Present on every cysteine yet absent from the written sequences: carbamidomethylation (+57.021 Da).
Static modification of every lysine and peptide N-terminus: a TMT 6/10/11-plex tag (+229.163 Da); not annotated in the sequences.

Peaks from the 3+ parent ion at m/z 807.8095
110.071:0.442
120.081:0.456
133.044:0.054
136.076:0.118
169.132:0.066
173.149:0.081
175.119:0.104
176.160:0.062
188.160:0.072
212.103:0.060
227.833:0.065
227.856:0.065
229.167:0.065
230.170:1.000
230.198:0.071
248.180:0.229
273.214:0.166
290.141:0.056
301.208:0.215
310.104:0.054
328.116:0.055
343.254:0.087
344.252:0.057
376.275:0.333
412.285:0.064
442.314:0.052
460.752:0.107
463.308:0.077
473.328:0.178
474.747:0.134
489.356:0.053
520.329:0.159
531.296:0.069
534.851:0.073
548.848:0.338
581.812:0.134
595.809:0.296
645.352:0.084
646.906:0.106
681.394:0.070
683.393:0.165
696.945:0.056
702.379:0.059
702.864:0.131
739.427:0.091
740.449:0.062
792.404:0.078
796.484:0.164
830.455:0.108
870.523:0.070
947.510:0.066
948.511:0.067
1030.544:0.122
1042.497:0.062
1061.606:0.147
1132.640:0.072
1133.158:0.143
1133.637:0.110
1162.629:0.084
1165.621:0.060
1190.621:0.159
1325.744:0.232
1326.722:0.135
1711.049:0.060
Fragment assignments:
m/z 230.170: whole tag
m/z 120.081: Imm-F
m/z 548.848: b6^2
m/z 376.275: y1
m/z 1325.744: y10
m/z 301.208: b1
m/z 273.214: a1
m/z 683.393: y4
m/z 796.484: b11^2
m/z 520.329: y3
m/z 1030.544: y7
m/z 136.076: Imm-Y
m/z 830.455: y5
m/z 646.906: b8^2
m/z 739.427: b5
m/z 463.308: y2
ID: APNNLKPVVAEFYGSK
Confidence: confident
Modifications: only the fixed ones
Theoretical neutral mass: 2420.4036 Da
Matched intensity: 45%
Source protein: Serotransferrin (TF, P02787)
Taxon: Homo sapiens
Residues whose order the peaks leave open: P2-L5, P7-V8, A10-E11

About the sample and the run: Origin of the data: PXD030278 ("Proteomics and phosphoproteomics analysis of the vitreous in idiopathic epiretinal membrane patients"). Material from Homo sapiens was analysed. Conditions of this sample: material: vitreous humor. Cleavage enzyme: trypsin. MS2 spectra: HCD, acquired on Orbitrap Exploris 480.